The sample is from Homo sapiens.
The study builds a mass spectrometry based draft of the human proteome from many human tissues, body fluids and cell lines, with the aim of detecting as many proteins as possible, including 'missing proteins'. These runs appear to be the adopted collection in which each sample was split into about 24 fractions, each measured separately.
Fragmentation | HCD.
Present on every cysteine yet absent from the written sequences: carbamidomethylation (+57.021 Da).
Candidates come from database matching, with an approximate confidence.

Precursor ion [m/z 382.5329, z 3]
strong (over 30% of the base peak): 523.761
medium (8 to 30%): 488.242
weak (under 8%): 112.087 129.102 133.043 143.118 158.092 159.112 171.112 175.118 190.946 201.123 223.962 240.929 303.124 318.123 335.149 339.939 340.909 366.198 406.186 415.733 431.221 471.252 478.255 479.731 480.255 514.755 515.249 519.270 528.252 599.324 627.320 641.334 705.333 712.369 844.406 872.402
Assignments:
ion	m/z
y1 +R	175.118
y2 +C	335.149
y3 +A	406.186
y4 +I	519.270
y6 +GE	705.333
y7(2+) +R	431.221
y8(2+) +N	488.242
y9(2+) +A	523.761
b2 +VA	171.112
b6	627.320
y1-NH3	158.092
y2-NH3	318.123
y7-NH3	844.406
y8-NH3(2+)	479.731
y9-H2O(2+)	514.755
y9-NH3(2+)	515.249
a2	143.118
a6	599.324
imm. R-NH3	112.087
imm. C(cam)	133.043
Ranked matches:
1. VANRGEIACR, 99%
Molecular formula: C45H80N18O15S; Monoisotopic mass: 1144.5771 Da; Intensity explained: 82%; Backbone bonds with an ion: 8 of 9; Organism: Homo sapiens